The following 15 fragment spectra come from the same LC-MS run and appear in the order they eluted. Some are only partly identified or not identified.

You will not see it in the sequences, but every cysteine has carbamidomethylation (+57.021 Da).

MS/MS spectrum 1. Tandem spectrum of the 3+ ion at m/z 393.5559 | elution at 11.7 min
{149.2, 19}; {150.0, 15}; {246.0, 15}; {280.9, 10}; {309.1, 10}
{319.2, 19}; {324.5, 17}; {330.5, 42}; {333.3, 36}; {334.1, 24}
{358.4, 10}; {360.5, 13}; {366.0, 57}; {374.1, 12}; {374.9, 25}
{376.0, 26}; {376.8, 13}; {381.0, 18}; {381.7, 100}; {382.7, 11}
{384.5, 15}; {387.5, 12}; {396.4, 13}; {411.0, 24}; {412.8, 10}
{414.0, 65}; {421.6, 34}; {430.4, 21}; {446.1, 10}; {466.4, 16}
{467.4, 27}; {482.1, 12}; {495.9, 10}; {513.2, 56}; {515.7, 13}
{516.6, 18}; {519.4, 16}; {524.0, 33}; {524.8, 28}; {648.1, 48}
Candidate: KVDAVM[Oxidation]TVATK [very high, 98%]
Precursor error: +7.0 ppm | Share of listed intensity explained: 32% | Organism: Trichococcus patagoniensis | Precursor neutral mass: 1177.646 Da
Peak assignments: {"319.2": "y3", "330.5": "b6²⁺", "381.7": "b7²⁺", "414.0": "b4", "466.4": "b9²⁺", "513.2": "b5", "519.4": "y5"}

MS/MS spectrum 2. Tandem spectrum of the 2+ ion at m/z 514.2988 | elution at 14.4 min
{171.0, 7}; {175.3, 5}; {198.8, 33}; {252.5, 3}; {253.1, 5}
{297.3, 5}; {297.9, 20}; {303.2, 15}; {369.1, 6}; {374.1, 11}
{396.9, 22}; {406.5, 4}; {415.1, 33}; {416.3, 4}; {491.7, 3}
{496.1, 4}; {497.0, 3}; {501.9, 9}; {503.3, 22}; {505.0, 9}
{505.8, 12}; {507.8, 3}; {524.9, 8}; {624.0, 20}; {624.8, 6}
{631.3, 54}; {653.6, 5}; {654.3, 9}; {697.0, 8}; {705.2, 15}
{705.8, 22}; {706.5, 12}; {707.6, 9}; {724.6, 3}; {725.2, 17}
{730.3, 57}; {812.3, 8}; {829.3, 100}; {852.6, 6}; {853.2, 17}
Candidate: VVVVQEAQR [very high, 99%]
Precursor error: +0.8 ppm | Share of listed intensity explained: 72% | Organism: Trichococcus patagoniensis | Precursor neutral mass: 1026.583 Da
Peak assignments: {"171.0": "a2", "198.8": "b2", "297.9": "b3", "303.2": "y2", "369.1": "a4", "374.1": "y3", "396.9": "b4", "415.1": "y7²⁺", "503.3": "y4", "505.0": "prec-H2O²⁺", "631.3": "y5", "654.3": "b6", "725.2": "b7", "730.3": "y6", "812.3": "y7-NH3", "829.3": "y7", "853.2": "b8"}

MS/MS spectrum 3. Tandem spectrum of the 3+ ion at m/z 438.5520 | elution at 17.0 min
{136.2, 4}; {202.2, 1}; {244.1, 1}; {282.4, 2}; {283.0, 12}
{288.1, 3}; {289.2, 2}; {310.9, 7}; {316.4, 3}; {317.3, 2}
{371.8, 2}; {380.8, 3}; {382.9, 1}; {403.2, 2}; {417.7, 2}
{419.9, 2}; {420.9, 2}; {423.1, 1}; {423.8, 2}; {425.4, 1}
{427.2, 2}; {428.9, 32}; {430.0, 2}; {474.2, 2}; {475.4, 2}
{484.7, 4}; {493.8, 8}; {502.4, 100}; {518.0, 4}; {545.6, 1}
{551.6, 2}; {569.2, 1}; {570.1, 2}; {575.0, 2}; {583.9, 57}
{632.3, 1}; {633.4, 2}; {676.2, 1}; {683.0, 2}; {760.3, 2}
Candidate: FYNEELDKQK [very high, 99%]
Precursor error: +3.2 ppm | Share of listed intensity explained: 65% | Organism: Trichococcus patagoniensis | Precursor neutral mass: 1312.634 Da
Peak assignments: {"283.0": "a2", "310.9": "b2", "380.8": "y6²⁺", "403.2": "y3", "502.4": "y8²⁺", "518.0": "y4", "583.9": "y9²⁺ or b9²⁺"}

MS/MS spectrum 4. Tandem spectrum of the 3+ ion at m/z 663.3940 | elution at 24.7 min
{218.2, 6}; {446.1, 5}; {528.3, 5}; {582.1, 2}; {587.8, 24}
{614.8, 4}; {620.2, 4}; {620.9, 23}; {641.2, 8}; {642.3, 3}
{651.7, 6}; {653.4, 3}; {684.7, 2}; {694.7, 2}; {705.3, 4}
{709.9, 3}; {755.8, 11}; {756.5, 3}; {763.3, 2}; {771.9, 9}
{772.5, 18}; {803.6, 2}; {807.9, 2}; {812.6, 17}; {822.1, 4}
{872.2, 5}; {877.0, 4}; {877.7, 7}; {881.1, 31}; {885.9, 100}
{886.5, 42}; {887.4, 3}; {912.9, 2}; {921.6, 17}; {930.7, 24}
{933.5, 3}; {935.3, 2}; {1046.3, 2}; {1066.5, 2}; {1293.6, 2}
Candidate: KVHINIVEIKRPDLDAK [very high, 99%]
Precursor error: +1.2 ppm | Share of listed intensity explained: 70% | Organism: Trichococcus patagoniensis | Precursor neutral mass: 1987.160 Da
Peak assignments: {"218.2": "y2", "446.1": "y4", "528.3": "y9²⁺", "587.8": "b10²⁺ or y15³⁺", "620.9": "y16³⁺", "641.2": "y6-NH3", "705.3": "b6", "755.8": "y13²⁺", "771.9": "b13²⁺", "803.6": "y14-H2O²⁺", "812.6": "y14²⁺", "877.0": "b15-H2O²⁺", "881.1": "y15²⁺", "885.9": "b15²⁺", "921.6": "b16²⁺ or y16-H2O²⁺", "930.7": "y16²⁺", "933.5": "b8"}

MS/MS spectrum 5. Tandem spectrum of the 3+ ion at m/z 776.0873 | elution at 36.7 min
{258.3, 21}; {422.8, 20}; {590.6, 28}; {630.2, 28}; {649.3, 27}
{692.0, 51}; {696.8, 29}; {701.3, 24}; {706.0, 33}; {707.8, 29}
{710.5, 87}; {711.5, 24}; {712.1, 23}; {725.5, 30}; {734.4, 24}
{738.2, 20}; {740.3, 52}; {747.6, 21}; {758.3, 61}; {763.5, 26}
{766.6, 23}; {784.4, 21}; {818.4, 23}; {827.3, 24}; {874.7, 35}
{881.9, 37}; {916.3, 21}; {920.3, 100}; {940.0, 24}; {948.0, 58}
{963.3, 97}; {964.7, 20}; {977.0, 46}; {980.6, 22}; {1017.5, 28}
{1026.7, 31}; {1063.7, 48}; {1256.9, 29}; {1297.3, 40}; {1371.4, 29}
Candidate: VTAQLNTLHYGVIDQIEGVQK [high, 90%]
Precursor error: +3.1 ppm | Share of listed intensity explained: 27% | Organism: Trichococcus patagoniensis | Precursor neutral mass: 2325.240 Da
Peak assignments: {"649.3": "b12²⁺", "696.8": "b13-H2O²⁺", "706.0": "b13²⁺", "734.4": "y13-H2O²⁺", "763.5": "b14²⁺", "784.4": "y7-NH3", "818.4": "b15-H2O²⁺", "827.3": "b15²⁺", "916.3": "y8", "977.0": "b18²⁺", "1017.5": "b19-H2O²⁺", "1026.7": "b19²⁺", "1063.7": "y19²⁺"}

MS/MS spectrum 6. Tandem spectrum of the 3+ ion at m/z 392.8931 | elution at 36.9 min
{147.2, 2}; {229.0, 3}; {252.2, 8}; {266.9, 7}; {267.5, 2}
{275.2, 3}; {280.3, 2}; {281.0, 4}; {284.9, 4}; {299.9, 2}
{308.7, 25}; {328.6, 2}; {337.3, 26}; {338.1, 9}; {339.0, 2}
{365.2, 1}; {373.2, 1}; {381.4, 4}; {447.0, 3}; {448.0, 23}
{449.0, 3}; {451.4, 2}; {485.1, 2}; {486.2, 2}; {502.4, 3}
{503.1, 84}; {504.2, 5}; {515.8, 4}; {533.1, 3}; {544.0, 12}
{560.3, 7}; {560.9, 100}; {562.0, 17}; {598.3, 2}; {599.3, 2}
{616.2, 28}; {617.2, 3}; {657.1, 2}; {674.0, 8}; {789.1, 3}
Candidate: NGIYIIDLQK [very high, 99%]
Precursor error: +2.1 ppm | Share of listed intensity explained: 84% | Organism: Trichococcus patagoniensis | Precursor neutral mass: 1175.657 Da
Peak assignments: {"252.2": "y4²⁺", "266.9": "b3-H2O", "281.0": "b5²⁺", "284.9": "b3", "308.7": "y5²⁺", "337.3": "b6²⁺", "448.0": "b4", "449.0": "b4 13C", "503.1": "y4 or y8²⁺", "515.8": "b9²⁺", "544.0": "b5-NH3", "560.9": "b5", "562.0": "b5 13C", "616.2": "y5", "617.2": "y5 13C", "674.0": "b6", "789.1": "b7"}

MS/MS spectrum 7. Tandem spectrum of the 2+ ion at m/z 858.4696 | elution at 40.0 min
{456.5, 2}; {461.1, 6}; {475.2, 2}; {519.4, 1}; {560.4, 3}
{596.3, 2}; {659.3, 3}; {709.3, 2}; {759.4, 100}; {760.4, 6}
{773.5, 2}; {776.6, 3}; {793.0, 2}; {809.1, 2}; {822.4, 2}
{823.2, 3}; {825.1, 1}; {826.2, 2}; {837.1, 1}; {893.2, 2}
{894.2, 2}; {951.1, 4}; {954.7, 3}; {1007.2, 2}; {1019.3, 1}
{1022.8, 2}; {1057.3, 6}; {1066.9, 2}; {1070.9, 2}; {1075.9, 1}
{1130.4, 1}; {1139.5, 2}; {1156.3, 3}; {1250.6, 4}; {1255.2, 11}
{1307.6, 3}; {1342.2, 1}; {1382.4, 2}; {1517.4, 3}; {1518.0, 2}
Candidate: VVPLGGWNAYVVSAQR [very high, 99%]
Precursor error: +5.3 ppm | Share of listed intensity explained: 73% | Organism: Trichococcus patagoniensis | Precursor neutral mass: 1714.925 Da
Peak assignments: {"461.1": "y4", "659.3": "y6", "709.3": "b7", "759.4": "y14²⁺", "823.2": "b8", "1007.2": "y9", "1057.3": "b10", "1139.5": "b11-NH3", "1156.3": "b11", "1250.6": "y11", "1255.2": "b12", "1307.6": "y12", "1517.4": "y14"}

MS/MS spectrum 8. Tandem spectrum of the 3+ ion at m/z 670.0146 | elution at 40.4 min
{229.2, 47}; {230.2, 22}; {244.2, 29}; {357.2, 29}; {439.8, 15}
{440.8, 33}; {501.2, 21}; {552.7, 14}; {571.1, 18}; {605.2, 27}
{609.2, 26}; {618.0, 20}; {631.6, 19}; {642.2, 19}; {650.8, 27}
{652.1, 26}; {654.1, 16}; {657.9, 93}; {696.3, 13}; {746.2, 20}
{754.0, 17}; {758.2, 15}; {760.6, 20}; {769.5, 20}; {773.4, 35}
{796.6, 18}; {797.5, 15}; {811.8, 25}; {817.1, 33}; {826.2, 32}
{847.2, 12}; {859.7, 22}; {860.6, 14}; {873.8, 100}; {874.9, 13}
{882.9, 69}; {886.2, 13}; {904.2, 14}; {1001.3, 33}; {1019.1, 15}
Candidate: LKSIEAMSEDGTFELLPK [very high, 99%]
Precursor error: -0.7 ppm | Share of listed intensity explained: 23% | Organism: Trichococcus patagoniensis | Precursor neutral mass: 2007.022 Da
Peak assignments: {"244.2": "y2", "357.2": "y3", "552.7": "b10²⁺", "642.2": "b6", "746.2": "y6", "773.4": "b7", "826.2": "b15²⁺", "882.9": "b16²⁺"}

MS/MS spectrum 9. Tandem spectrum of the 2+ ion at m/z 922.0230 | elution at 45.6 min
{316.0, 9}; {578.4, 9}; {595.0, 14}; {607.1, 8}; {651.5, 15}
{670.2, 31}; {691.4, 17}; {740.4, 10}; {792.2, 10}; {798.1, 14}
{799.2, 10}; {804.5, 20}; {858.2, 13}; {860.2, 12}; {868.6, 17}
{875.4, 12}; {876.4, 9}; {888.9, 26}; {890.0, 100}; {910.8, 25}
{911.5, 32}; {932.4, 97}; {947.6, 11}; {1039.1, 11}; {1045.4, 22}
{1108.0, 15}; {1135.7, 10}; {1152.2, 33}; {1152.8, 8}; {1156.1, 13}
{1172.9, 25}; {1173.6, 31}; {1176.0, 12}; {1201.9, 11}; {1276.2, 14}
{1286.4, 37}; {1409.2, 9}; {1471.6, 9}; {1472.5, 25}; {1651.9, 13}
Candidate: KIEWLQIGAIAM[Oxidation]QGLR [very high, 99%]
Precursor error: +7.0 ppm | Share of listed intensity explained: 43% | Organism: Trichococcus patagoniensis | Precursor neutral mass: 1842.031 Da
Peak assignments: {"670.2": "b5", "691.4": "y6", "798.1": "b6", "804.5": "y7", "858.2": "y15²⁺ or y8-NH3", "875.4": "y8", "911.5": "b7", "932.4": "y9", "1045.4": "y10", "1173.6": "y11", "1286.4": "y12", "1472.5": "y13"}

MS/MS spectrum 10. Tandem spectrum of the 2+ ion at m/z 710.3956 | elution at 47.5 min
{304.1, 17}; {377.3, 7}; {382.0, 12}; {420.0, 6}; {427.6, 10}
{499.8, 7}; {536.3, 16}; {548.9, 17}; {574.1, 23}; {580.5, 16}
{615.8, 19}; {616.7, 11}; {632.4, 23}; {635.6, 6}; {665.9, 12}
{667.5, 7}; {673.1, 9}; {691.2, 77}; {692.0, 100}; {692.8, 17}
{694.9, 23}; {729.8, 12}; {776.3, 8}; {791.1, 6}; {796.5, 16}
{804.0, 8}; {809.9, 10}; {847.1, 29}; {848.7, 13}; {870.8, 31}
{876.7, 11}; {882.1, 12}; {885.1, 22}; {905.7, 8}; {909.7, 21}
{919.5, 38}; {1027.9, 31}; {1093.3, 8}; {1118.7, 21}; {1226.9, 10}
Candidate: GVFCAGVINTLLR [high, 90%]
Precursor error: +4.4 ppm | Share of listed intensity explained: 20% | Organism: Trichococcus patagoniensis | Precursor neutral mass: 1418.777 Da
Peak assignments: {"304.1": "b3", "574.1": "b6-H2O", "632.4": "y11²⁺", "673.1": "b7-H2O or y12-H2O²⁺", "691.2": "b7"}

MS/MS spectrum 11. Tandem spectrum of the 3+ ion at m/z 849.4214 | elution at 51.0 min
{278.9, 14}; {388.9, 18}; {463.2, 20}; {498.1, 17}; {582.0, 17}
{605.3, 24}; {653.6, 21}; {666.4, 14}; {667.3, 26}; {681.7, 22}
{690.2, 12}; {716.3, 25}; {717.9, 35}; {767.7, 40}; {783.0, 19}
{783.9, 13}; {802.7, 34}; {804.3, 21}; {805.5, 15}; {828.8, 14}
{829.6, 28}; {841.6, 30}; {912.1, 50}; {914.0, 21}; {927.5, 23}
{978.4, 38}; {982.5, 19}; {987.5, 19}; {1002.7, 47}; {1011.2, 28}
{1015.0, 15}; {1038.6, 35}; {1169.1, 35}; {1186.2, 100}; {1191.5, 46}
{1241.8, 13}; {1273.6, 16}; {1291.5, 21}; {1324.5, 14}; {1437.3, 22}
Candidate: AGLFLAM[Oxidation]QYPSEIAGITNAEFMR [high, 90%]
Precursor error: +3.1 ppm | Share of listed intensity explained: 15% | Organism: Trichococcus patagoniensis | Precursor neutral mass: 2545.242 Da
Peak assignments: {"667.3": "y12-H2O²⁺", "767.7": "y6", "914.0": "y16²⁺", "987.5": "y17²⁺", "1038.6": "y9", "1324.5": "b12"}

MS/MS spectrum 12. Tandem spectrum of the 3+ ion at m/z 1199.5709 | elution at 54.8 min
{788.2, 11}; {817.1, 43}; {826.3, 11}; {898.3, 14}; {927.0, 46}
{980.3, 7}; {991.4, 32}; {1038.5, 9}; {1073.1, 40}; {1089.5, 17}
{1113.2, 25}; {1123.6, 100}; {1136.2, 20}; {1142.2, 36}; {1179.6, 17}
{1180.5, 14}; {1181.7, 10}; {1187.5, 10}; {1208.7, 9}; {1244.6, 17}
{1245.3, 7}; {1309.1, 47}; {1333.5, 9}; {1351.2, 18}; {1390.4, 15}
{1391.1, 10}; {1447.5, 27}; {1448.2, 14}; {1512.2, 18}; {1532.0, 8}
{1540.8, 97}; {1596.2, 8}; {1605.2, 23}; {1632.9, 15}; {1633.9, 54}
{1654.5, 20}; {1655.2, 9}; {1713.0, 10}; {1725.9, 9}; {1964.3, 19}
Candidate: ATSAGEGENYEEITYEGYGPNGVAVLVHALTDNR [very high, 99%]
Precursor error: +5.7 ppm | Share of listed intensity explained: 84% | Organism: Trichococcus patagoniensis | Precursor neutral mass: 3595.691 Da
Peak assignments: {"788.2": "y15²⁺", "817.1": "b9", "826.3": "y7", "898.3": "y17²⁺", "927.0": "y18²⁺", "980.3": "b10", "991.4": "y19²⁺", "1038.5": "y9", "1073.1": "y20²⁺", "1089.5": "y30³⁺", "1113.2": "y31³⁺", "1123.6": "y21²⁺", "1136.2": "b22-H2O²⁺ or y32-H2O³⁺", "1142.2": "y32³⁺", "1244.6": "y23²⁺", "1309.1": "y24²⁺", "1333.5": "b13-H2O", "1351.2": "b13", "1390.4": "y25²⁺", "1447.5": "y26²⁺", "1512.2": "y27²⁺", "1540.8": "y28²⁺", "1596.2": "y29-H2O²⁺", "1605.2": "y29²⁺", "1633.9": "y30²⁺", "1654.5": "b32²⁺", "1713.0": "y32²⁺"}

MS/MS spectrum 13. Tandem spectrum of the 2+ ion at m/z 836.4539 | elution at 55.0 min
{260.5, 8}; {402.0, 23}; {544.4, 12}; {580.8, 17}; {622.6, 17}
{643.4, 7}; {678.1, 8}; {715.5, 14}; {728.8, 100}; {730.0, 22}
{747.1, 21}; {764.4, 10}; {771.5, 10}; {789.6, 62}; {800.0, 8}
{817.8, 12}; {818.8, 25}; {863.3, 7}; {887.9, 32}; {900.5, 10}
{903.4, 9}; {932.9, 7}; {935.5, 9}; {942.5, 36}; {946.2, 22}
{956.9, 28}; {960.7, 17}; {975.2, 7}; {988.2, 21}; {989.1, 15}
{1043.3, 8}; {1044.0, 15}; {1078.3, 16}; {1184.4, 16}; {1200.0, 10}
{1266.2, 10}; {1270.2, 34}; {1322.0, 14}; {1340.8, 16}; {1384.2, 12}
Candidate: SADTLEIIENIANLR [low, 50%] / ADSLSIGQQQRVAAAR as its M+1 isotope [very low, 5%]
The evidence is split between these peptides.
Precursor neutral mass: 1670.893 Da
Peak assignments, assuming the first: {"402.0": "y3", "942.5": "y8", "1184.4": "y10", "1270.2": "b12"}

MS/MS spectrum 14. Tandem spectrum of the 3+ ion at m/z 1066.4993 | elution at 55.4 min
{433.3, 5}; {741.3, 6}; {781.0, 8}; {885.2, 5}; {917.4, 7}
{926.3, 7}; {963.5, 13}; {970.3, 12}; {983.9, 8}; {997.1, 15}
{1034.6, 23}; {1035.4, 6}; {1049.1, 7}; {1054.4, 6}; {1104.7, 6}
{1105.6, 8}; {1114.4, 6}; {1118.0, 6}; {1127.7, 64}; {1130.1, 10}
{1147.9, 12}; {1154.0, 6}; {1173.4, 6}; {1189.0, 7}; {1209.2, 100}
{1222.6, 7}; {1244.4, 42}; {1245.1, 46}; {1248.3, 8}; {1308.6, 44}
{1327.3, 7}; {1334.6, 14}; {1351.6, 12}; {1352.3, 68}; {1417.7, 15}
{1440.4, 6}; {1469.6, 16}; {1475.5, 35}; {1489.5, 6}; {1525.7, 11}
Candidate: FTDMSQAYDAEYQETVKQVASEMGLDLK [very high, 99%]
Precursor error: +5.6 ppm | Share of listed intensity explained: 71% | Organism: Trichococcus patagoniensis | Precursor neutral mass: 3196.476 Da
Peak assignments: {"781.0": "b7", "926.3": "b8-H2O", "963.5": "y9", "970.3": "y17²⁺", "983.9": "y26³⁺", "1034.6": "y18²⁺", "1118.0": "b19²⁺", "1127.7": "y20²⁺", "1130.1": "b10", "1173.4": "y11-NH3", "1209.2": "y21²⁺", "1244.4": "y22²⁺", "1308.6": "y23²⁺", "1327.3": "b23²⁺", "1352.3": "y24²⁺", "1417.7": "y13 or y25²⁺", "1469.6": "b26²⁺", "1475.5": "y26²⁺", "1525.7": "y27²⁺"}

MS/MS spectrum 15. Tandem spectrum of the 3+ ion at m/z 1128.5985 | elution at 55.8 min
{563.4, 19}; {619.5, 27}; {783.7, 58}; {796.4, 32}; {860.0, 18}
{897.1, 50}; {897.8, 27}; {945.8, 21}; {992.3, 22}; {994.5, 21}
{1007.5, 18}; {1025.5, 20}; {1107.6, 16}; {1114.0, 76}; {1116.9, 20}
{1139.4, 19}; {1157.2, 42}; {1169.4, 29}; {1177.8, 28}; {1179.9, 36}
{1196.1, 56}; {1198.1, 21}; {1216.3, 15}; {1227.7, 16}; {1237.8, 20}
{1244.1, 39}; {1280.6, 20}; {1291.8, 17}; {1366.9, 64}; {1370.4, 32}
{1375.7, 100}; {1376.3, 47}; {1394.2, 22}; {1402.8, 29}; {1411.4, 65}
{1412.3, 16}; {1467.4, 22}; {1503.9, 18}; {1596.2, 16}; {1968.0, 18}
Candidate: TYNAIAPEGLNLLNADQFVLNSGANPDGIILR [high, 90%]
Precursor error: +6.4 ppm | Share of listed intensity explained: 34% | Organism: Trichococcus patagoniensis | Precursor neutral mass: 3382.774 Da
Peak assignments: {"563.4": "b5", "783.7": "y7", "1007.5": "y19²⁺ or y10-H2O", "1025.5": "y10", "1177.8": "y22²⁺", "1179.9": "b22²⁺", "1244.1": "b24²⁺", "1370.4": "b13", "1375.7": "y26²⁺", "1411.4": "y27²⁺", "1596.2": "b31-H2O²⁺"}

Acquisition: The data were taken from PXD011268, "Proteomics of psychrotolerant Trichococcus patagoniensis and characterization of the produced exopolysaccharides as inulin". This one is from Trichococcus patagoniensis. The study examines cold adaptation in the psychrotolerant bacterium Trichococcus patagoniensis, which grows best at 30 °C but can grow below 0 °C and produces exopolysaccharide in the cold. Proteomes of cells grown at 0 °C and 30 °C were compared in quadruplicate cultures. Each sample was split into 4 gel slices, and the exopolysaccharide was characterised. Conditions of this sample: strain: DSM 18806T; material: cells; treatment: growth at 30 °C; extract: French press lysate, in-gel tryptic digest; fraction: gel slice c. The digestion used trypsin. Which instrument and fragmentation? LTQ Orbitrap and CID. Fragment tolerance: 0.5 m/z.